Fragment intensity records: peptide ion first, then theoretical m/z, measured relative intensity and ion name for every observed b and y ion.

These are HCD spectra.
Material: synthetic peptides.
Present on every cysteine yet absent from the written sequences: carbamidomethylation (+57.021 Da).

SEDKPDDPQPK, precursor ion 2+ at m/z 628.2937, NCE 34
mz:147.11, ab:13, assignment:y1 / mz:217.08, ab:11, assignment:b2 / mz:244.17, ab:100, assignment:y2 / mz:332.11, ab:14, assignment:b3
mz:460.20, ab:4, assignment:b4 / mz:462.74, ab:4, assignment:y8++ / mz:469.28, ab:88, assignment:y4 / mz:584.30, ab:5, assignment:y5
mz:787.31, ab:39, assignment:b7 / mz:796.38, ab:68, assignment:y7 / mz:1012.42, ab:12, assignment:b9 / mz:1039.51, ab:4, assignment:y9

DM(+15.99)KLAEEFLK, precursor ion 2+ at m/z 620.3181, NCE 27
mz:147.11, ab:19, assignment:y1 / mz:260.20, ab:10, assignment:y2 / mz:263.07, ab:22, assignment:b2 / mz:391.16, ab:10, assignment:b3
mz:407.27, ab:9, assignment:y3 / mz:489.29, ab:23, assignment:y8++ / mz:490.72, ab:2, assignment:b8++ / mz:504.25, ab:16, assignment:b4
mz:536.31, ab:9, assignment:y4 / mz:547.27, ab:1, assignment:b9++ / mz:562.80, ab:100, assignment:y9++ / mz:575.29, ab:5, assignment:b5
mz:665.35, ab:12, assignment:y5 / mz:704.33, ab:4, assignment:b6 / mz:736.39, ab:46, assignment:y6 / mz:833.37, ab:5, assignment:b7
mz:849.47, ab:47, assignment:y7 / mz:977.57, ab:28, assignment:y8 / mz:980.44, ab:6, assignment:b8 / mz:1093.52, ab:7, assignment:b9

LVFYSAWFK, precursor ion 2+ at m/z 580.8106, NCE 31
mz:147.11, ab:3, assignment:y1 / mz:213.16, ab:49, assignment:b2 / mz:294.18, ab:11, assignment:y2 / mz:360.23, ab:5, assignment:b3
mz:474.73, ab:3, assignment:y7++ / mz:480.26, ab:12, assignment:y3 / mz:551.30, ab:7, assignment:y4 / mz:638.33, ab:34, assignment:y5
mz:801.39, ab:33, assignment:y6 / mz:948.46, ab:100, assignment:y7 / mz:1047.53, ab:9, assignment:y8

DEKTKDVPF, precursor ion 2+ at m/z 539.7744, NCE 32
mz:166.09, ab:20, assignment:y1 / mz:245.08, ab:5, assignment:b2 / mz:263.14, ab:100, assignment:y2 / mz:362.21, ab:3, assignment:y3
mz:373.17, ab:2, assignment:b3 / mz:408.71, ab:2, assignment:b7++ / mz:417.74, ab:7, assignment:y7++ / mz:457.23, ab:7, assignment:b8++
mz:474.22, ab:3, assignment:b4 / mz:482.26, ab:6, assignment:y8++ / mz:602.31, ab:3, assignment:b5 / mz:605.33, ab:4, assignment:y5
mz:706.38, ab:5, assignment:y6 / mz:717.34, ab:5, assignment:b6 / mz:816.41, ab:19, assignment:b7 / mz:834.47, ab:3, assignment:y7

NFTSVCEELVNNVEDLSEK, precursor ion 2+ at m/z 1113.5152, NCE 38
mz:147.11, ab:60, assignment:y1 / mz:262.12, ab:100, assignment:b2 / mz:276.16, ab:11, assignment:y2 / mz:363.19, ab:43, assignment:y3
mz:450.20, ab:3, assignment:b4 / mz:476.27, ab:41, assignment:y4 / mz:591.30, ab:32, assignment:y5 / mz:720.34, ab:43, assignment:y6
mz:819.41, ab:19, assignment:y7 / mz:933.45, ab:20, assignment:y8 / mz:1047.50, ab:44, assignment:y9 / mz:1146.56, ab:25, assignment:y10
mz:1259.65, ab:13, assignment:y11 / mz:1388.69, ab:11, assignment:y12 / mz:1517.73, ab:3, assignment:y13 / mz:1677.76, ab:2, assignment:y14

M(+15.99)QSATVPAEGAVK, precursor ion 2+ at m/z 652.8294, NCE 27
mz:147.11, ab:5, assignment:y1 / mz:246.18, ab:5, assignment:y2 / mz:276.10, ab:42, assignment:b2 / mz:317.22, ab:1, assignment:y3
mz:363.13, ab:14, assignment:b3 / mz:374.24, ab:7, assignment:y4 / mz:434.17, ab:7, assignment:b4 / mz:503.28, ab:2, assignment:y5
mz:535.22, ab:6, assignment:b5 / mz:574.32, ab:2, assignment:y6 / mz:634.29, ab:12, assignment:b6 / mz:671.37, ab:100, assignment:y7
mz:770.44, ab:15, assignment:y8 / mz:871.49, ab:35, assignment:y9 / mz:931.42, ab:2, assignment:b9 / mz:942.53, ab:29, assignment:y10
mz:1029.56, ab:65, assignment:y11 / mz:1059.48, ab:2, assignment:b11 / mz:1157.62, ab:2, assignment:y12 / mz:1158.55, ab:1, assignment:b12

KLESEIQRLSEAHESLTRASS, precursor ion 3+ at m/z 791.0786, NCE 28
mz:242.19, ab:14, assignment:b2 / mz:371.23, ab:14, assignment:b3 / mz:492.78, ab:6, assignment:b8++ / mz:494.25, ab:20, assignment:y9++
mz:529.76, ab:14, assignment:y10++ / mz:587.30, ab:9, assignment:b5 / mz:634.35, ab:11, assignment:y6 / mz:657.36, ab:12, assignment:b11++
mz:692.88, ab:15, assignment:b12++ / mz:721.38, ab:43, assignment:y7 / mz:761.40, ab:32, assignment:b13++ / mz:772.39, ab:14, assignment:y14++
mz:825.93, ab:29, assignment:b14++ / mz:828.45, ab:5, assignment:b7 / mz:836.42, ab:11, assignment:y15++ / mz:850.43, ab:38, assignment:y8
mz:869.44, ab:6, assignment:b15++ / mz:892.97, ab:32, assignment:y16++ / mz:925.98, ab:5, assignment:b16++ / mz:957.49, ab:17, assignment:y17++
mz:987.49, ab:12, assignment:y9 / mz:1001.00, ab:57, assignment:y18++ / mz:1058.52, ab:9, assignment:y10 / mz:1065.52, ab:100, assignment:y19++
mz:1122.07, ab:72, assignment:y20++ / mz:1313.71, ab:6, assignment:b11

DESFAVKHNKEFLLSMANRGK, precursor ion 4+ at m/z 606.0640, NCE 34
mz:147.11, ab:22, assignment:y1 / mz:204.13, ab:3, assignment:y2 / mz:245.08, ab:67, assignment:b2 / mz:273.16, ab:10, assignment:y5++
mz:332.11, ab:17, assignment:b3 / mz:338.68, ab:7, assignment:y6++ / mz:360.24, ab:3, assignment:y3 / mz:382.20, ab:15, assignment:y7++
mz:438.74, ab:4, assignment:y8++ / mz:474.28, ab:22, assignment:y4 / mz:495.28, ab:3, assignment:y9++ / mz:545.32, ab:66, assignment:y5
mz:548.96, ab:3, assignment:y14+++ / mz:550.21, ab:4, assignment:b5 / mz:568.82, ab:4, assignment:y10++ / mz:591.66, ab:5, assignment:y15+++
mz:624.68, ab:3, assignment:y16+++ / mz:633.34, ab:5, assignment:y11++ / mz:648.36, ab:11, assignment:y17+++ / mz:676.36, ab:42, assignment:y6
mz:697.38, ab:12, assignment:y12++ / mz:726.39, ab:18, assignment:y19+++ / mz:754.41, ab:5, assignment:y13++ / mz:763.39, ab:100, assignment:y7
mz:769.41, ab:6, assignment:y20+++ / mz:773.39, ab:13, assignment:b13++ / mz:822.94, ab:15, assignment:y14++ / mz:829.93, ab:4, assignment:b14++
mz:876.47, ab:40, assignment:y8 / mz:886.98, ab:7, assignment:y15++ / mz:989.56, ab:9, assignment:y9 / mz:1136.62, ab:7, assignment:y10

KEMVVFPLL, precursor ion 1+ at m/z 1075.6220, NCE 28
mz:258.14, ab:5, assignment:b2 / mz:342.24, ab:14, assignment:y3 / mz:389.19, ab:3, assignment:b3 / mz:488.25, ab:17, assignment:b4
mz:489.31, ab:21, assignment:y4 / mz:587.32, ab:34, assignment:b5 / mz:734.39, ab:100, assignment:b6 / mz:831.44, ab:7, assignment:b7
mz:944.53, ab:16, assignment:b8

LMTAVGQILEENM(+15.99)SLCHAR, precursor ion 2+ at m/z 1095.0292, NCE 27
mz:175.12, ab:12, assignment:y1 / mz:245.13, ab:17, assignment:b2 / mz:246.16, ab:17, assignment:y2 / mz:383.21, ab:12, assignment:y3
mz:417.22, ab:21, assignment:b4 / mz:516.29, ab:8, assignment:b5 / mz:543.25, ab:25, assignment:y4 / mz:656.33, ab:12, assignment:y5
mz:701.37, ab:17, assignment:b7 / mz:743.36, ab:12, assignment:y6 / mz:808.88, ab:12, assignment:y13++ / mz:814.45, ab:21, assignment:b8
mz:837.39, ab:42, assignment:y14++ / mz:886.92, ab:29, assignment:y15++ / mz:890.40, ab:8, assignment:y7 / mz:922.44, ab:29, assignment:y16++
mz:972.97, ab:42, assignment:y17++ / mz:1004.44, ab:29, assignment:y8 / mz:1038.49, ab:17, assignment:y18++ / mz:1133.48, ab:29, assignment:y9
mz:1262.53, ab:54, assignment:y10 / mz:1375.61, ab:75, assignment:y11 / mz:1488.69, ab:38, assignment:y12 / mz:1616.75, ab:12, assignment:y13
mz:1673.77, ab:100, assignment:y14 / mz:1772.84, ab:17, assignment:y15

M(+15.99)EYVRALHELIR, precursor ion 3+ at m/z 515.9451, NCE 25
mz:175.12, ab:10, assignment:y1 / mz:277.09, ab:11, assignment:b2 / mz:288.20, ab:4, assignment:y2 / mz:334.20, ab:28, assignment:y5++
mz:348.16, ab:2, assignment:b5++ / mz:383.68, ab:13, assignment:b6++ / mz:390.74, ab:2, assignment:y6++ / mz:401.29, ab:13, assignment:y3
mz:426.26, ab:1, assignment:y7++ / mz:440.15, ab:8, assignment:b3 / mz:440.22, ab:8, assignment:b7++ / mz:504.31, ab:14, assignment:y8++
mz:508.75, ab:25, assignment:b8++ / mz:530.33, ab:40, assignment:y4 / mz:553.84, ab:33, assignment:y9++ / mz:573.27, ab:12, assignment:b9++
mz:629.82, ab:6, assignment:b10++ / mz:635.37, ab:100, assignment:y10++ / mz:667.39, ab:23, assignment:y5 / mz:686.36, ab:2, assignment:b11++
mz:699.90, ab:30, assignment:y11++ / mz:766.36, ab:6, assignment:b6 / mz:780.47, ab:1, assignment:y6 / mz:879.44, ab:15, assignment:b7

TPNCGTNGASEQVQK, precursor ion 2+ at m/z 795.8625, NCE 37
mz:147.11, ab:60, assignment:y1 / mz:199.11, ab:100, assignment:b2 / mz:275.17, ab:92, assignment:y2 / mz:313.15, ab:32, assignment:b3
mz:374.24, ab:76, assignment:y3 / mz:502.30, ab:51, assignment:y4 / mz:530.20, ab:19, assignment:b5 / mz:631.25, ab:14, assignment:b6
mz:631.34, ab:27, assignment:y5 / mz:718.37, ab:84, assignment:y6 / mz:789.41, ab:29, assignment:y7 / mz:802.31, ab:17, assignment:b8
mz:846.43, ab:83, assignment:y8 / mz:873.35, ab:24, assignment:b9 / mz:960.47, ab:57, assignment:y9 / mz:1061.52, ab:25, assignment:y10
mz:1089.43, ab:17, assignment:b11 / mz:1118.54, ab:70, assignment:y11 / mz:1217.49, ab:10, assignment:b12 / mz:1278.57, ab:35, assignment:y12
mz:1392.62, ab:30, assignment:y13

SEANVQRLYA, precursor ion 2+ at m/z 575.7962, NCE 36
mz:217.08, ab:100, assignment:b2 / mz:253.12, ab:21, assignment:y2 / mz:288.12, ab:17, assignment:b3 / mz:393.20, ab:5, assignment:b7++
mz:402.16, ab:8, assignment:b4 / mz:501.23, ab:6, assignment:b5 / mz:522.30, ab:21, assignment:y4 / mz:650.36, ab:61, assignment:y5
mz:749.43, ab:49, assignment:y6 / mz:785.39, ab:32, assignment:b7 / mz:863.47, ab:58, assignment:y7 / mz:898.47, ab:15, assignment:b8
mz:934.51, ab:87, assignment:y8 / mz:1063.55, ab:3, assignment:y9

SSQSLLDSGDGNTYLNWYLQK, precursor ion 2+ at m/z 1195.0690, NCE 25
mz:147.11, ab:10, assignment:y1 / mz:275.17, ab:39, assignment:y2 / mz:303.13, ab:17, assignment:b3 / mz:388.26, ab:88, assignment:y3
mz:390.16, ab:37, assignment:b4 / mz:503.25, ab:54, assignment:b5 / mz:551.32, ab:100, assignment:y4 / mz:616.33, ab:43, assignment:b6
mz:731.36, ab:27, assignment:b7 / mz:737.40, ab:53, assignment:y5 / mz:818.39, ab:23, assignment:b8 / mz:851.44, ab:77, assignment:y6
mz:964.53, ab:47, assignment:y7 / mz:990.44, ab:18, assignment:b10 / mz:1127.59, ab:25, assignment:y8 / mz:1228.64, ab:21, assignment:y9
mz:1262.55, ab:7, assignment:b13 / mz:1399.70, ab:27, assignment:y11 / mz:1514.73, ab:13, assignment:y12 / mz:1571.75, ab:25, assignment:y13
mz:1658.78, ab:29, assignment:y14 / mz:1773.81, ab:32, assignment:y15 / mz:1886.89, ab:15, assignment:y16